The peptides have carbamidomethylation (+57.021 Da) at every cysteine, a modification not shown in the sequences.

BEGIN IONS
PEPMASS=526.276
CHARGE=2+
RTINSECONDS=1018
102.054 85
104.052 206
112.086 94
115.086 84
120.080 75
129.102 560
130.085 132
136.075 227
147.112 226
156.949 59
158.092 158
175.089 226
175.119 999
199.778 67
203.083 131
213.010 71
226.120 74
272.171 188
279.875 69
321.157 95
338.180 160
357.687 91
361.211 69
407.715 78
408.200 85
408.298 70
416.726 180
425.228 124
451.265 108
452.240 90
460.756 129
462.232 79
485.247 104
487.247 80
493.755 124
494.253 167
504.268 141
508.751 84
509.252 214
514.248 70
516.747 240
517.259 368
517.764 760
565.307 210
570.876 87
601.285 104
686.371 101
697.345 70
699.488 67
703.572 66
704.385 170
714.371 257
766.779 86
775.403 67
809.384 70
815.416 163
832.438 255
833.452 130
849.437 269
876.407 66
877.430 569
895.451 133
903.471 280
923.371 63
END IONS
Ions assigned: 175.119 = y1 +R, 338.180 = y2 +Y, 451.265 = y3 +L, 565.307 = y4 +N, 361.211 = y5^2+ +R, 460.756 = y7^2+ +AQ, 203.083 = b2 +MA, 487.247 = b4 +QR, 601.285 = b5 +N, 714.371 = b6 +L, 357.687 = b6^2+, 877.430 = b7 +Y, 158.092 = y1-17, 321.157 = y2-17, 704.385 = y5-17, 832.438 = y6-17, 416.726 = y6-17^2+, 903.471 = y7-17, 452.240 = y7-17^2+, 697.345 = b6-17, 175.089 = a2, 686.371 = a6, 849.437 = a7, 517.764 = parent-17^2+, 104.052 = imm. M, 112.086 = imm. R-17, 136.075 = imm. Y
Rank 1: MAQRNLYR
Probability correct: 99%
Other candidates: none found
PTMs: none; Monoisotopic mass: 1050.5393 Da; Matched intensity: 57%; Bonds covered: 7 of 7; Residues the ladder does not order: none

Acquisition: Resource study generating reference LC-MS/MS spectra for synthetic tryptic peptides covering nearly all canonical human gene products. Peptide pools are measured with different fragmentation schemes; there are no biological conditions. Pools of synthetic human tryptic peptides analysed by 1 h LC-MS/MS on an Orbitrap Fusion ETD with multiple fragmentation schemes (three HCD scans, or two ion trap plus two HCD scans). Experimental condition: run type: standard. Tandem mass spectra were obtained by HCD. The peptides are synthetic standards.